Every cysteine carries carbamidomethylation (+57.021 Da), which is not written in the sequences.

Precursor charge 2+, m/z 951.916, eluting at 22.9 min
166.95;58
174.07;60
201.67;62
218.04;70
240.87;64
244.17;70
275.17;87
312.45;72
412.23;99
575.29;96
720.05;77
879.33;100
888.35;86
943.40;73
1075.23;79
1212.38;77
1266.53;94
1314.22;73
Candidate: KTDYECTGSNATYHGAK (prob. 90%)
Mods: only the fixed ones
Chemical formula: C79H119N23O30S
Calculated mass: 1901.8214 Da
Protein match: Catenin delta-2 (CTNND2, Q9UQB3)
Location: 1087-1103
Precursor neutral mass: 1901.817 Da
Fragment matches:
  275.17 y3 +GAK
  412.23 y4 +H
  575.29 y5 +Y
  1266.53 y12
  943.40 precursor-NH3^2+

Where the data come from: The sample was obtained from Homo sapiens. Experimental condition: material: retinal pigment epithelium, organelle-enriched fraction; clinical group: early AMD (Minnesota Grading System stage 2). Digestion protease: trypsin. The mass spectrometer was Orbitrap Fusion Lumos.